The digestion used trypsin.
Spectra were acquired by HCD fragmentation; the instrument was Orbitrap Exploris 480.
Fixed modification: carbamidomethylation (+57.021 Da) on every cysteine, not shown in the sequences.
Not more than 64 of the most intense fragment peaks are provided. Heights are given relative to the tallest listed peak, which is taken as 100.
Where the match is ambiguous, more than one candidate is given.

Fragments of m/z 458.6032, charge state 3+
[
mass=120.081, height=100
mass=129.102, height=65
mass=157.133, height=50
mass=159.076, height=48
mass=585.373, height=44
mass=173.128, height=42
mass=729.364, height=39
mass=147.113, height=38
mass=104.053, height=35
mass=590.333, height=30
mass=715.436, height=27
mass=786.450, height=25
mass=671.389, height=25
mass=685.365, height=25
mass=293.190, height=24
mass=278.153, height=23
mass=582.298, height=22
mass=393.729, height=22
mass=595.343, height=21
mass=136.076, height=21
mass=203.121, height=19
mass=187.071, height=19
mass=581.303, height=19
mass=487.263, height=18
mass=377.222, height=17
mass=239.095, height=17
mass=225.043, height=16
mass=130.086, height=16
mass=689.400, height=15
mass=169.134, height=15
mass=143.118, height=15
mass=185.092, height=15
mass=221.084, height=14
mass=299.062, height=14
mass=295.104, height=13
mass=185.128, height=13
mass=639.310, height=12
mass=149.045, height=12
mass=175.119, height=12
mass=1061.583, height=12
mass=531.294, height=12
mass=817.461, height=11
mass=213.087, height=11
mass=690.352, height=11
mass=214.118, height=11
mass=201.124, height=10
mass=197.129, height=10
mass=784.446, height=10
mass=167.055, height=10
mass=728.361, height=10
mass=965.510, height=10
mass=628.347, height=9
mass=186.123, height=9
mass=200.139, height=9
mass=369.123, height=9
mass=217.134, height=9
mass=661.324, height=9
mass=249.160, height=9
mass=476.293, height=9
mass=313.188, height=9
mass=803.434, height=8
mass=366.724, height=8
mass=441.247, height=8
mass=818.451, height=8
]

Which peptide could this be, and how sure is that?
AIKPFGGINVVMK
How sure: high, 99%
Not ruled out: n/a

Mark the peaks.
104.053 immonium M, 120.081 immonium F, 129.102 y1-H2O, 130.086 y1-NH3, 147.113 y1, 157.133 a2, 185.128 b2, 197.129 b4-NH3^2, 278.153 y2, 313.188 int NVV, 377.222 y3, 441.247 b9-NH3^2, 476.293 y4, 531.294 y10^2, 590.333 y5, 595.343 y11^2, 671.389 b7, 817.461 y8, 1061.583 y10

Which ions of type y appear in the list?
y1, y2, y3, y4, y5, y8, y10 and y11.